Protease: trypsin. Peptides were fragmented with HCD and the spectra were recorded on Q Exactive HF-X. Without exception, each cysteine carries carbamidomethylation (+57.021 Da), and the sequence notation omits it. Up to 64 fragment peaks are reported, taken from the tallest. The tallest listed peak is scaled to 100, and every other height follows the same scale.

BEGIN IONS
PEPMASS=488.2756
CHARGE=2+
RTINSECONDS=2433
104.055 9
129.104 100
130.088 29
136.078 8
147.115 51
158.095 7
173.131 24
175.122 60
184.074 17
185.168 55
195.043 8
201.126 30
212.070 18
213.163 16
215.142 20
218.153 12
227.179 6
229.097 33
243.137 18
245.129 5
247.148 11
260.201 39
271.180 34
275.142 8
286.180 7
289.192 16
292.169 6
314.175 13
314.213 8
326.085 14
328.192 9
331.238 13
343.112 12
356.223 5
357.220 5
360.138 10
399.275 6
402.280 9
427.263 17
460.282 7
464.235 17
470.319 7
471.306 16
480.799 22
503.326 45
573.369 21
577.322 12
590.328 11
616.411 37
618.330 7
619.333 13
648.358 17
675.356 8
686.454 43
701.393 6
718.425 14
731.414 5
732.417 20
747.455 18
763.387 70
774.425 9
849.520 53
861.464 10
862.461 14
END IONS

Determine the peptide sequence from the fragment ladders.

Precursor: m/z 488.2756; charge: 2+; neutral mass: 974.537 Da.

y series, read from the C-terminus, beginning at water plus a proton (19.018):
y1 175.122: +156.104 = R
y 464.235: +289.113 = a gap (residues unknown)
y 577.322: +113.087 = L/I
y 648.358: +71.036 = A
y 763.387: +115.029 = D
y 862.461: +99.074 = V
From: last y ion; to: whole peptide (MH+); difference: 113.08 = L/I

The b ladder begins at 1.007 (a proton) and is read from the N-terminus:
b2 213.163: +212.156 = a gap, perhaps L/I + V
b3 328.192: +115.029 = D

What the steps support is LVDAL(289.113 Da)R; they leave the rest open. Leu and Ile weigh the same, so both are written L.

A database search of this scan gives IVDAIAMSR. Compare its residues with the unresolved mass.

- AMS: calculated 289.110, observed 289.113
Peptide mass: 974.522 Da (calculated).

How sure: 98%
Interpreted peaks: {"Imm-M": 104.055, "y1-NH3+": 158.095, "y1+": 175.122, "a2+": 185.168, "b2+": 213.163, "y2-NH3+": 245.129, "b3+": 328.192, "y4+": 464.235, "y5+": 577.322, "y6+": 648.358, "y7+": 763.387, "y8+": 862.461}
Further peaks fit a co-eluting peptide: NNMITLAAK (2+), giving y1+ 147.115, y2+ 218.153, b2+ 229.097, y3+ 289.192, b3+ 360.138, y4+ 402.280, y5+ 503.326, y6+ 616.411, y7+ 747.455